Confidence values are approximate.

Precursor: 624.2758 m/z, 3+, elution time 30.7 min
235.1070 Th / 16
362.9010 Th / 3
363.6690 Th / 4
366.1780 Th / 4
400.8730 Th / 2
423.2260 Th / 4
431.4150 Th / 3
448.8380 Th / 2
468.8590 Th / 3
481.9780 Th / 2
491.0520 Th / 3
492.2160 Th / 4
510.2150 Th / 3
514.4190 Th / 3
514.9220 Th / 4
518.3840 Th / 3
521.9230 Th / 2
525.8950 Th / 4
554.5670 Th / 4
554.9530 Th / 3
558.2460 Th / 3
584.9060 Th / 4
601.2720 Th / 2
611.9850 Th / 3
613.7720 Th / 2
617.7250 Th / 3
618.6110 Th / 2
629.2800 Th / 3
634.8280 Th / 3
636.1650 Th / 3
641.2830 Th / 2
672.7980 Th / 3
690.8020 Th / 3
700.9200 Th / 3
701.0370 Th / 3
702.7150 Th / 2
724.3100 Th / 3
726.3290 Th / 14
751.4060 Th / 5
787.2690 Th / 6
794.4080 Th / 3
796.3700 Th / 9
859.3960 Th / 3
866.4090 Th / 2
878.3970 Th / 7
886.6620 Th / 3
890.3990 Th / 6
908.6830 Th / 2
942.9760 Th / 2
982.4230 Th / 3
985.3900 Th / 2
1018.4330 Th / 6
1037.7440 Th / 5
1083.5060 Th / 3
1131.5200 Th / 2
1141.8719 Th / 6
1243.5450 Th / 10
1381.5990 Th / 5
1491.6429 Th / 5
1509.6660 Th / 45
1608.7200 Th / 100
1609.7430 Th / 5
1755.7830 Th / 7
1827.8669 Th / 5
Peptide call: DFVEHPQEYTSDFEK
Probability: 0.99
Lower-ranked matches: none found
Formula: C84H115N19O30
Monoisotopic mass: 1869.8057 Da
Cleavages seen: 9 of 14
Precursor neutral mass: 1869.806 Da
Residues the ladder does not order: P6-Q7, T10-D12, F13-K15
Fragment ions:
235.1070 a2
363.6690 y6(2+)
366.1780 int VEH
423.2260 y3
492.2160 int EHPQ
613.7720 y10-NH3(2+)
690.8020 y11(2+)
726.3290 y6
878.3970 y14(2+)
982.4230 b8
1018.4330 y8
1243.5450 y10
1491.6429 y12-H2O
1509.6660 y12
1608.7200 y13
1755.7830 y14

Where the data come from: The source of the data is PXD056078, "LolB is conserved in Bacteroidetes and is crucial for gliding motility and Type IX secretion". Species sampled: Flavobacterium johnsoniae. The sample was digested using trypsin. MS/MS acquired on timsTOF Pro.